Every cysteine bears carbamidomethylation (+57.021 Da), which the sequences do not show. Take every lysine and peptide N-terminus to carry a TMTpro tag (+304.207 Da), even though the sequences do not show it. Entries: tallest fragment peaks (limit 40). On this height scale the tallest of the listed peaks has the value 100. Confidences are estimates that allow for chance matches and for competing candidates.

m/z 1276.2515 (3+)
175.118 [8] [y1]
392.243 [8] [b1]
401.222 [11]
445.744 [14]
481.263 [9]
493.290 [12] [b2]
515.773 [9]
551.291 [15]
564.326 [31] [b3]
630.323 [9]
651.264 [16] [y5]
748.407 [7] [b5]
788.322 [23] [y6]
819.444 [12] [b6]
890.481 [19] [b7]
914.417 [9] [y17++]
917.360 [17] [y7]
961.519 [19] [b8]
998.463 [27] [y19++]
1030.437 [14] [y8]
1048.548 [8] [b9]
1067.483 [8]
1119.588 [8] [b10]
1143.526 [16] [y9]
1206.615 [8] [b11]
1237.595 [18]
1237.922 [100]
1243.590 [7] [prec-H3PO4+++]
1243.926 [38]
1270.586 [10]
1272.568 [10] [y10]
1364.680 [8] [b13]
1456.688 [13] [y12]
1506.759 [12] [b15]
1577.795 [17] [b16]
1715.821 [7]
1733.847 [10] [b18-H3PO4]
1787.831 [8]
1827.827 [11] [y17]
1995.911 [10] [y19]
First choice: STAPSAAASASASAAASS[Phospho]PAGGGAEALELLEHCGVCR
Reliability: good
Not ruled out: nothing close
Bonds covered: 23 of 36
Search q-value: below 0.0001
From protein: Transcription intermediary factor 1-beta (TRIM28, Q13263)
Protein positions: 33-69
Species: Homo sapiens
Stretches of unproven order: P4-S5, A12-S13, S17-S18, P19-A20, G21-E25, A26-L27, C33-C36

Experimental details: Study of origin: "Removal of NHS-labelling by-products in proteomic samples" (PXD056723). The study covers Homo sapiens and Bos taurus. Conditions of this sample: strain: Expi293; material: cell line tryptic peptides; treatment: pooled quench conditions; extract: phosphopeptide enriched (Zr IMAC); pooled channels: Tris, hydroxylamine, methylamine quench. Digestion was done with trypsin. The fragmentation method was HCD, and the measurements were made on Orbitrap Ascend.